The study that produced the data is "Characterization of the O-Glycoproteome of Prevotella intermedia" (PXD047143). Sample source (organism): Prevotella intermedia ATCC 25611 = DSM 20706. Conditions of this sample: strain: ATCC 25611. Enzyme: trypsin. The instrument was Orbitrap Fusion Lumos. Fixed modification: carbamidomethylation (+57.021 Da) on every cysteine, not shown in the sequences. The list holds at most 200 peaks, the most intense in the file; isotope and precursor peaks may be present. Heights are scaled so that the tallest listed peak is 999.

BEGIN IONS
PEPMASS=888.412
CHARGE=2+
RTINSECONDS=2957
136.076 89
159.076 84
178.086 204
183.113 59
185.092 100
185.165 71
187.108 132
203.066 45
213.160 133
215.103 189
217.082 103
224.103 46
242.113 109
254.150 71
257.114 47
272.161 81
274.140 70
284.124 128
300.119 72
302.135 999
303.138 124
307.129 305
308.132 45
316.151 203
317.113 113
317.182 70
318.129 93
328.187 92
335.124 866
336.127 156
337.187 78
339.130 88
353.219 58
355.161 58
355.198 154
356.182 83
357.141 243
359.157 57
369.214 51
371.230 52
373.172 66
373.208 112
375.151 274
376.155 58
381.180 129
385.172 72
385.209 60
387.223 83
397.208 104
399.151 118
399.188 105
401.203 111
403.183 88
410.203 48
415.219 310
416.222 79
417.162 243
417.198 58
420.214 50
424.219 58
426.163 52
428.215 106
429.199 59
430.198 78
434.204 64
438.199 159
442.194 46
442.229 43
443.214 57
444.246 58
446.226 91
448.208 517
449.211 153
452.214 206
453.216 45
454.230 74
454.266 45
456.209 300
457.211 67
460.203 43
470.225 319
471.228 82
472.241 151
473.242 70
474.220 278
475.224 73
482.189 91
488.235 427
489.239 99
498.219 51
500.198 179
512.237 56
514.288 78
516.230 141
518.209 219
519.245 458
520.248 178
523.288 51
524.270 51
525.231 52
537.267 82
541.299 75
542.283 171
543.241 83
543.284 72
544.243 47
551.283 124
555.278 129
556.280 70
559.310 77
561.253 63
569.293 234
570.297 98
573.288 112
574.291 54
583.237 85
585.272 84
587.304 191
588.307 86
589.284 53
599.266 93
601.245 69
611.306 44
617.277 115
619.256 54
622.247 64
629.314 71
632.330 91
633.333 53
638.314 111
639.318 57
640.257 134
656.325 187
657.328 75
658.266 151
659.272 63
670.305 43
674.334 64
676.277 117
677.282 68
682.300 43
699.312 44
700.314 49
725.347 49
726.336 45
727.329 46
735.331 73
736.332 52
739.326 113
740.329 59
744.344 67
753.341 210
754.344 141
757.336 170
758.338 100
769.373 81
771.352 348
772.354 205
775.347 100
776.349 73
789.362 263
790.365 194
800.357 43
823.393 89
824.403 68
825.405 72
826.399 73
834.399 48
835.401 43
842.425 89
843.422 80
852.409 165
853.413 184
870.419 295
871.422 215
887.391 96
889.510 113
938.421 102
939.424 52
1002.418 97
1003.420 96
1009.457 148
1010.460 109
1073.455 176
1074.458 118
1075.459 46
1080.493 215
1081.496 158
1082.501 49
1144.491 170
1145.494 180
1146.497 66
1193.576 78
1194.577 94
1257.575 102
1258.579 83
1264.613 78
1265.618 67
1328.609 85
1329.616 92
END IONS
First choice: [Acetyl]-YEIALAADSTNGFSM[Oxidation]K, 85%
Modifications: acetylation on the N-terminus and oxidation on M15
Formula: C77H118N18O28S
Explained intensity: 28%
Assigned peaks:
136.076,imm Y
178.086,a1
307.129,a2
308.132,a2 isotope
317.113,b2-H2O
317.182,y3-CH4SO
335.124,b2
336.127,b2 isotope
375.151,int. ADST
376.155,int. ADST isotope
381.180,y3
420.214,a3
430.198,b3-H2O
448.208,b3
449.211,b3 isotope
519.245,b4
520.248,b4 isotope
585.272,y5
632.330,b5
633.333,b5 isotope
699.312,y6
800.357,y7
823.393,y8-CH4SO
824.403,y8-CH4SO isotope
825.405,y8-CH4SO 2nd isotope
938.421,y9-CH4SO
939.424,y9-CH4SO isotope
1002.418,y9
1003.420,y9 isotope
1009.457,y10-CH4SO
1010.460,y10-CH4SO isotope
1073.455,y10
1074.458,y10 isotope
1075.459,y10 2nd isotope
1080.493,y11-CH4SO
1081.496,y11-CH4SO isotope
1082.501,y11-CH4SO 2nd isotope
1144.491,y11
1145.494,y11 isotope
1146.497,y11 2nd isotope
1193.576,y12-CH4SO
1194.577,y12-CH4SO isotope
1257.575,y12
1258.579,y12 isotope
1264.613,y13-CH4SO
1265.618,y13-CH4SO isotope
1328.609,y13
1329.616,y13 isotope